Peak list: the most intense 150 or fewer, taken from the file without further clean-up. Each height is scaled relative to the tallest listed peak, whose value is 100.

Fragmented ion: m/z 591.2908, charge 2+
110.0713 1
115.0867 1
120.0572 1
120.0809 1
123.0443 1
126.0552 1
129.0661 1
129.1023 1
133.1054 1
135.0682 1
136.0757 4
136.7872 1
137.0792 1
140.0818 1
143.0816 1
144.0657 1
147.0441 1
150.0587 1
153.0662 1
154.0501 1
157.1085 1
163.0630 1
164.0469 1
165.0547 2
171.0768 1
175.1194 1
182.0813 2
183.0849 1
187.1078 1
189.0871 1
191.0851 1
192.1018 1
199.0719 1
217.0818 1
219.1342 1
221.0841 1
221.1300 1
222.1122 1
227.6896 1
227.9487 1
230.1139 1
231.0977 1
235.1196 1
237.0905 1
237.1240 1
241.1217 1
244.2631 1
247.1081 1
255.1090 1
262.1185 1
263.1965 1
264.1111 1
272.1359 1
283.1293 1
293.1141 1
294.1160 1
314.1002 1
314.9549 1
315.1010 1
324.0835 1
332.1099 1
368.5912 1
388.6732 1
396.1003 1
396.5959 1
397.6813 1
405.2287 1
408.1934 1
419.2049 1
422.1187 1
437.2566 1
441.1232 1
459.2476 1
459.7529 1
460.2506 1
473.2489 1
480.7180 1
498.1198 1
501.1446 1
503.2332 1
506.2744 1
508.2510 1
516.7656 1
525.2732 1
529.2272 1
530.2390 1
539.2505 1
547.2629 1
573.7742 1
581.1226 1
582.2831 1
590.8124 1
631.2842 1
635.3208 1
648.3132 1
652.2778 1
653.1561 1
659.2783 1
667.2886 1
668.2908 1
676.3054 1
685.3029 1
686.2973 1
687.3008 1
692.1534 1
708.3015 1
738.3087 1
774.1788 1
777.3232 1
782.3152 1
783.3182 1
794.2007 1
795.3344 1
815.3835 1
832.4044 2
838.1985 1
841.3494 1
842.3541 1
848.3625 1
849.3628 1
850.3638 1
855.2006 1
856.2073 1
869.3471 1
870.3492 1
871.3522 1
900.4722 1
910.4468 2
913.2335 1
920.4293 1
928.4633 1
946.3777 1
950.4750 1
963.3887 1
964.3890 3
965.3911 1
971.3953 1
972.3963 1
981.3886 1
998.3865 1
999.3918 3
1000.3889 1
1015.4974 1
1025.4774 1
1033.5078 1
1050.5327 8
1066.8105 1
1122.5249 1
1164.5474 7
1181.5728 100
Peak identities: Imm-F 120.08; y1+ 150.06; y2+ 237.09; b2-NH3+ 255.11; b2+ 272.14; b6-NH3++ 408.19; b3+ 419.20; b7++ 473.25; y4+ 506.27; b8-NH3++ 508.25; b8++ 516.77; b4-NH3+ 530.24; b4+ 547.26; precursor-H2O++ 582.28; y5+ 635.32; a5+ 648.31; b5-NH3+ 659.28; b5+ 676.31; b6-NH3+ 815.38; b6+ 832.40; y7+ 910.45; b7-NH3+ 928.46; b8-NH3+ 1015.50; y8+ 1025.48; precursor+ 1181.57
Best candidate: RDFQERLSM, 0.90
Calculated monoisotopic mass: 1180.5659 Da | Error: +1.0 ppm | Explained intensity: 65% | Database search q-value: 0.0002 | Source protein: Rho guanine nucleotide exchange factor 18 (ARHGEF18, Q6ZSZ5) | Protein's organism: Homo sapiens | Measured neutral mass: 1180.567 Da
Another precursor seems to contribute: DTDYRSMEY (2+, m/z 590.24): y1+ 182.08; b2+ 217.08; b3+ 332.11; b6+ 738.31; y6+ 848.36; b7+ 869.35; y7+ 963.39; b8+ 998.39

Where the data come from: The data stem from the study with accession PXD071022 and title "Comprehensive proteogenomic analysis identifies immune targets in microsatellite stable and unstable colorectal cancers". The sample comes from Homo sapiens. Recorded for this sample: material: primary tumor tissue (large intestine); clinical group: colorectal adenocarcinoma; extract: HLA class I peptides (W6/32 immunoprecipitation). Was there a digestion step? No, the peptides were measured without protease treatment. The mass spectrometer used for acquisition was Orbitrap Ascend.